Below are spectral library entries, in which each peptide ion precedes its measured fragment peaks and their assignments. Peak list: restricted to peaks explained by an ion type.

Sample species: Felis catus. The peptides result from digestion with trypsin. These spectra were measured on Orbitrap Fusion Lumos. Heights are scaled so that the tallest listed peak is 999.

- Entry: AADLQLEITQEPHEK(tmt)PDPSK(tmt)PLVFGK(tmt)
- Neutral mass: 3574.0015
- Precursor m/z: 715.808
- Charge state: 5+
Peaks
1430.912 -> 94 y9
1000.627 -> 108 y12++
945.549 -> 115 y19+++
933.501 -> 301 internal PHEK(tmt)PD
907.856 -> 521 y18+++
889.571 -> 365 y6
874.173 -> 204 y17+++
831.489 -> 110 y16+++
821.997 -> 518 y11++
788.473 -> 999 y15+++
756.122 -> 125 y14+++
710.440 -> 153 y13+++
679.430 -> 118 y4
580.366 -> 230 y3
570.347 -> 111 internal K(tmt)PD
472.241 -> 93 internal EITQ
433.296 -> 146 y2
376.276 -> 216 y1
371.193 -> 188 b4
343.198 -> 189 a4
258.108 -> 811 b3
243.134 -> 168 internal LE
242.150 -> 182 internal LQ
230.170 -> 330 tag ion
230.113 -> 140 a3
229.118 -> 129 internal DL
215.139 -> 140 internal IT
214.155 -> 102 internal LQ-CO
201.123 -> 224 internal DL-CO
197.128 -> 122 internal IT-H2O
143.081 -> 215 b2
115.086 -> 158 a2
END
Assignment confidence: 99%

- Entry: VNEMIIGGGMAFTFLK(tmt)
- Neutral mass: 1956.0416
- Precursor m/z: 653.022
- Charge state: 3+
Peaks
955.588 -> 58 y6
884.543 -> 241 y5
871.438 -> 86 b9
737.476 -> 486 y4
700.369 -> 61 b6
636.428 -> 722 y3
587.288 -> 95 b5
489.360 -> 999 y2
488.217 -> 144 internal NEMI
474.201 -> 102 b4
376.276 -> 956 y1
375.133 -> 118 internal NEM
357.124 -> 59 internal NEM-H2O
343.161 -> 302 b3
303.112 -> 67 internal GGGM
261.090 -> 72 internal EM
244.092 -> 164 internal NE
230.170 -> 220 tag ion
226.082 -> 57 internal NE-H2O
214.118 -> 144 b2
120.081 -> 792 imm(F)
104.053 -> 80 imm(M)
END
Assignment confidence: 99%

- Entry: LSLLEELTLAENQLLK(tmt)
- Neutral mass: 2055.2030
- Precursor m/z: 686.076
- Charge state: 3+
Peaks
1044.620 -> 52 y7
1027.590 -> 50 y7-NH3
973.588 -> 61 y6
899.507 -> 40 b8
881.495 -> 101 b8-H2O
844.545 -> 117 y5
730.503 -> 66 y4
713.475 -> 79 y4-NH3
667.367 -> 40 b6-H2O
602.443 -> 437 y3
556.332 -> 29 b5
489.359 -> 999 y2
485.260 -> 54 internal LLEE
443.250 -> 44 internal SLLE
427.292 -> 31 b4
415.218 -> 38 internal TLAE
376.275 -> 720 y1
372.176 -> 36 internal LEE
314.207 -> 100 b3
296.196 -> 161 b3-H2O
259.092 -> 52 internal EE
243.134 -> 84 internal LE
243.109 -> 59 internal NQ
230.170 -> 155 tag ion
215.139 -> 72 internal LT
201.122 -> 82 b2
201.086 -> 53 internal AE
197.128 -> 33 internal LT-H2O
187.143 -> 51 internal LT-CO
183.113 -> 33 b2-H2O
173.129 -> 36 a2
102.055 -> 44 imm(E)
END
Assignment confidence: 99%